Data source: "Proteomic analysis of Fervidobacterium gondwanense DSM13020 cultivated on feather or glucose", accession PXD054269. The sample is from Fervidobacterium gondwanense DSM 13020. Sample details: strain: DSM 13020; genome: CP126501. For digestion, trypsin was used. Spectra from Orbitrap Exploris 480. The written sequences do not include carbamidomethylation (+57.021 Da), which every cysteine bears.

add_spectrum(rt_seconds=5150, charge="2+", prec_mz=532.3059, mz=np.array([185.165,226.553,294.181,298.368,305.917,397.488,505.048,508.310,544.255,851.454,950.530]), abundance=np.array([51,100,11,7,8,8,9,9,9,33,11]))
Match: IVDLDTLFK, 99%
Calculated monoisotopic mass: 1062.5961 Da | Share of listed intensity explained: 45% | Cleavages seen: 4 of 8 | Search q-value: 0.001 | Observed mass: 1062.597 Da
Fragment ions:
185.165: a2
294.181: y2
508.310: y4
851.454: y7
950.530: y8